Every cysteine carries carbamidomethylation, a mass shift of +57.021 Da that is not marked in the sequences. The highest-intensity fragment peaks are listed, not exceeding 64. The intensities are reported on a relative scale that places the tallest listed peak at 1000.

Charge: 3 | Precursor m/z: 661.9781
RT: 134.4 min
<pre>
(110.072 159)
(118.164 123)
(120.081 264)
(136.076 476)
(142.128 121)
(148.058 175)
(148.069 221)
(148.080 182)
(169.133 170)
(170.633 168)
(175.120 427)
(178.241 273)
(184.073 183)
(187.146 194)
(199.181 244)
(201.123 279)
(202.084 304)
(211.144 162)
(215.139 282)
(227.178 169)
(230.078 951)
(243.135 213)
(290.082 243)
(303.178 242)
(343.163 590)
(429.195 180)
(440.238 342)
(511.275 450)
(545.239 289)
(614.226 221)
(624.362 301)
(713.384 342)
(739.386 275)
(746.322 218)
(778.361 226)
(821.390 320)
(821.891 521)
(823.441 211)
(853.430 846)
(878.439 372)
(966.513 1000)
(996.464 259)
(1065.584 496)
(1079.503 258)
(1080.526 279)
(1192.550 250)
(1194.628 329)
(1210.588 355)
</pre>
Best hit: NDLSEACEVLNDIAHQR (confidence 99%)
PTMs: only the fixed ones; Theoretical neutral mass: 1982.9116 Da; Explained intensity: 53%; Protein: Major facilitator superfamily (MFS) profile domain-containing protein (CELE_T08B1.1, A0A0K3AVV4); Residues: 298-314; Measured neutral mass: 1982.912 Da; Stretches of unproven order: N1-D2, S4-C7
Peaks accounted for: 175.120 [y1]; 303.178 [y2]; 440.238 [y3]; 511.275 [y4]; 624.362 [y5]; 739.386 [y6]; 853.430 [y7]; 966.513 [y8]; 1065.584 [y9]; 1194.628 [y10]; 821.390 [y14(2+)]; 230.078 [b2]; 343.163 [b3]; 202.084 [a2]; 201.123 [internal-LS]; 290.082 [internal-CE]; 110.072 [imm H]; 821.891 [y14(2+) isotope]

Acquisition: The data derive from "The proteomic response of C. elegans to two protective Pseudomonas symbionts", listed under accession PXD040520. This sample is of Caenorhabditis elegans origin. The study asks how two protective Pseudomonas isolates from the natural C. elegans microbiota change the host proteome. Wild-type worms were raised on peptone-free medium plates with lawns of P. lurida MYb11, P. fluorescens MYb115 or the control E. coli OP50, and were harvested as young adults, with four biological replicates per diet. Sample details: material: whole body; genotype: wild type; treatment: Pseudomonas lurida MYb11; time: 12 h post L4 (young adult); medium: peptone-free medium plates. Proteins were cut into peptides with trypsin. MS2 spectra: HCD, acquired on Orbitrap Fusion Lumos.